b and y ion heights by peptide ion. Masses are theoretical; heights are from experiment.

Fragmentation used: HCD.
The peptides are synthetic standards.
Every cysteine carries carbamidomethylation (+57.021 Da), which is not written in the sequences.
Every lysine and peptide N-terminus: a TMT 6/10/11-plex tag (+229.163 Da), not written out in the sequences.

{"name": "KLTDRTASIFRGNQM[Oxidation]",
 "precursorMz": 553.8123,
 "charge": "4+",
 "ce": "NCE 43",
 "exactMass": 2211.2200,
 "msms": [[166.0532,470,"y1"],[294.1118,30,"y2"],[294.2177,270,"b1(2+)"],[311.1423,50,"y5(2+)"],[350.7597,180,"b2(2+)"],[358.2342,240,"b5(3+)"],[391.9167,50,"b6(3+)"],[401.2836,220,"b3(2+)"],[415.5957,30,"b7(3+)"],[444.6064,190,"b8(3+)"],[458.7970,1000,"b4(2+)"],[482.3011,230,"b9(3+)"],[531.3239,290,"b10(3+)"],[583.3576,90,"b11(3+)"],[602.3647,150,"b12(3+)"],[622.8900,50,"b7(2+)"],[640.3791,140,"b13(3+)"],[666.4060,180,"b8(2+)"],[722.9481,120,"b9(2+)"],[796.4822,80,"b10(2+)"]]}

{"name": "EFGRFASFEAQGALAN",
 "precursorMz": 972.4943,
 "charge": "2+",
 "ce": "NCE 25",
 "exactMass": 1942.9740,
 "msms": [[133.0608,40,"y1"],[204.0979,50,"y2"],[317.1819,40,"y3"],[359.2128,70,"b1"],[388.2191,20,"y4"],[445.2405,40,"y5"],[506.2812,20,"b2"],[573.2991,30,"y6"],[644.3362,40,"y7"],[650.8298,70,"b9(2+)"],[686.3484,20,"b10(2+)"],[719.4038,20,"b4"],[750.3777,120,"b11(2+)"],[778.8884,140,"b12(2+)"],[814.4069,660,"b13(2+)"],[866.4722,10,"b5"],[870.9490,970,"b14(2+)"],[906.4675,1000,"b15(2+)"],[937.5093,50,"b6"],[1024.5414,10,"b7"],[1171.6097,20,"b8"],[1300.6523,40,"b9"],[1371.6895,20,"b10"],[1499.7480,20,"b11"],[1585.7758,10,"y15"]]}

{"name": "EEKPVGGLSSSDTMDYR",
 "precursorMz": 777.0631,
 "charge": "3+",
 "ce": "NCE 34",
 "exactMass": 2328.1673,
 "msms": [[175.1190,80,"y1"],[338.1823,1000,"y2"],[359.2128,40,"b1"],[423.2603,130,"b3(2+)"],[471.7867,40,"b4(2+)"],[488.2554,70,"b2"],[521.3209,80,"b5(2+)"],[549.8316,30,"b6(2+)"],[578.3423,80,"b7(2+)"],[634.8843,110,"b8(2+)"],[678.4004,80,"b9(2+)"],[685.2974,170,"y5"],[721.9164,40,"b10(2+)"],[765.4324,50,"b11(2+)"],[822.9459,280,"b12(2+)"],[845.5133,30,"b3"],[873.4697,50,"b13(2+)"],[921.4669,30,"y15(2+)"],[938.9900,30,"b14(2+)"],[996.5034,620,"b15(2+)"],[1061.4204,40,"y9"],[1288.5474,60,"y12"],[1484.6686,40,"y14"]]}

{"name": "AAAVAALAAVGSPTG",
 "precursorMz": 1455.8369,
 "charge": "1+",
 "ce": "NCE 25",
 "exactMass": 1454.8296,
 "msms": [[274.1397,20,"y3"],[301.2073,20,"b1"],[372.2444,20,"b2"],[443.2816,50,"b3"],[517.2617,10,"y6"],[542.3500,150,"b4"],[588.2988,20,"y7"],[613.3871,170,"b5"],[684.4242,300,"b6"],[772.4199,10,"y9"],[797.5082,540,"b7"],[843.4570,10,"y10"],[868.5453,740,"b8"],[914.4942,10,"y11"],[939.5825,930,"b9"],[1038.6509,1000,"b10"],[1095.6724,340,"b11"],[1182.7043,640,"b12"],[1380.8048,50,"b14"]]}

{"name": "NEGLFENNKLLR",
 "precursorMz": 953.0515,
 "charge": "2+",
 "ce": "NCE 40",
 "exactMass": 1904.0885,
 "msms": [[175.1190,950,"y1"],[288.2030,170,"y2"],[344.2131,1000,"b1"],[401.2871,160,"y3"],[473.2557,770,"b2"],[530.2772,830,"b3"],[643.3613,590,"b4"],[716.9273,100,"y10(2+)"],[752.9116,340,"b9(2+)"],[758.5450,200,"y4"],[790.4297,350,"b5"],[809.4537,180,"b10(2+)"],[865.9957,180,"b11(2+)"],[872.5879,200,"y5"],[919.4723,350,"b6"],[986.6309,520,"y6"],[1033.5151,210,"b7"],[1115.6735,270,"y7"],[1147.5581,180,"b8"],[1262.7418,430,"y8"],[1375.8259,120,"y9"],[1432.8474,650,"y10"],[1504.8160,70,"b9"],[1561.8900,190,"y11"]]}

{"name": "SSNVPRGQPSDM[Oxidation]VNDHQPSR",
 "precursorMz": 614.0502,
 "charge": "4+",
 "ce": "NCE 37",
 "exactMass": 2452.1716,
 "msms": [[175.1190,120,"y1"],[312.6642,170,"y5(2+)"],[359.2037,490,"y3"],[370.1777,50,"y6(2+)"],[427.1992,70,"y7(2+)"],[435.7534,50,"b6(2+)"],[487.2623,260,"y4"],[518.2772,180,"b3"],[528.2934,300,"b8(2+)"],[550.2511,40,"y9(2+)"],[617.3456,100,"b4"],[620.3358,90,"b10(2+)"],[624.3212,220,"y5"],[656.3128,30,"b16(3+)"],[677.8492,1000,"b11(2+)"],[698.9990,30,"b17(3+)"],[739.3482,120,"y6"],[751.3669,220,"b12(2+)"],[800.9012,50,"b13(2+)"],[853.3911,170,"y7"],[857.9226,30,"b14(2+)"],[915.4361,110,"b15(2+)"],[952.4595,40,"y8"]]}

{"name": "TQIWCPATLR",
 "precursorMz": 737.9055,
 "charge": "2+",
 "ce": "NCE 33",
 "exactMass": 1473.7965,
 "msms": [[175.1190,1000,"y1"],[288.2030,140,"y2"],[331.2179,720,"b1"],[389.2507,80,"y3"],[459.2765,940,"b2"],[460.2878,100,"y4"],[508.7709,30,"y8(2+)"],[557.3406,510,"y5"],[572.3605,890,"b3"],[717.3712,530,"y6"],[758.4398,740,"b4"],[903.4506,790,"y7"],[918.4705,930,"b5"],[1016.5346,380,"y8"],[1086.5604,170,"b7"],[1144.5931,440,"y9"],[1187.6080,140,"b8"],[1300.6921,140,"b9"]]}

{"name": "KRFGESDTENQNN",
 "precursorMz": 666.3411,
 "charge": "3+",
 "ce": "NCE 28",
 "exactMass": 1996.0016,
 "msms": [[133.0608,247,"y1"],[247.1037,330,"y2"],[375.1623,52,"y3"],[489.2052,62,"y4"],[538.8345,72,"b5(2+)"],[639.8640,371,"b7(2+)"],[690.3878,124,"b8(2+)"],[754.9091,660,"b9(2+)"],[811.9305,773,"b10(2+)"],[875.9598,1000,"b11(2+)"],[932.9813,433,"b12(2+)"]]}